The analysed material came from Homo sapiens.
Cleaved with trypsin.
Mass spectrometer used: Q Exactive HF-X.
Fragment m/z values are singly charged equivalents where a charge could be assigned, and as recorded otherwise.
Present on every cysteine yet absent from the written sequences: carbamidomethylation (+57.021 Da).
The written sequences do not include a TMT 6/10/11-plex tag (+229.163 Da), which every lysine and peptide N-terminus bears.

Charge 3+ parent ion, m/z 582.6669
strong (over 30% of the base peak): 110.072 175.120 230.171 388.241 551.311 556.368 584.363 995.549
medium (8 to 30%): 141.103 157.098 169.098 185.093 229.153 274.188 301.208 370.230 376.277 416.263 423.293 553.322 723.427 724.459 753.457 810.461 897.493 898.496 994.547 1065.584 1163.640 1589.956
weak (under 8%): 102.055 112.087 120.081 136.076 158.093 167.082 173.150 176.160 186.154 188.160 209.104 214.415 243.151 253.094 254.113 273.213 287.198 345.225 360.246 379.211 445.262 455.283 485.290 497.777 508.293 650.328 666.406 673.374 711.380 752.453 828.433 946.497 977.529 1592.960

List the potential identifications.
#1 ASPVPAPSSGLHAAVR | very high, 99%

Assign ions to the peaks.
* 175.120 = y1
* 274.188 = y2
* 345.225 = y3
* 416.263 = y4
* 553.322 = y5
* 666.406 = y6
* 723.427 = y7
* 810.461 = y8
* 897.493 = y9
* 994.547 = y10
* 497.777 = y10++
* 1065.584 = y11
* 301.208 = b1
* 388.241 = b2
* 485.290 = b3
* 584.363 = b4
* 752.453 = b6
* 158.093 = y1-NH3
* 977.529 = y10-NH3
* 370.230 = b2-H2O
* 273.213 = a1
* 360.246 = a2
* 556.368 = a4
* 724.459 = a6
* 141.103 = int PA-CO
* 157.098 = int SP-CO
* 167.082 = int SP-H2O
* 169.098 = int PA
* 185.093 = int SP
* 209.104 = int HA
* 379.211 = int GLHA
* 110.072 = immonium H
* 112.087 = immonium R-NH3
* 230.171 = cleaved tag

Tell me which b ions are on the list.
b1, b2, b3, b4 and b6.

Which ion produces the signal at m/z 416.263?
Assignment for m/z 416.263: y4, i.e. the last 4 residues (AAVR), charge 1+.

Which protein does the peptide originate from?
NHS-like protein 3 (NHSL3, Q9P206), residues 861 to 876.

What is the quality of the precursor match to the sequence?
The theoretical m/z is 582.6668, which gives an error of +0.1 ppm.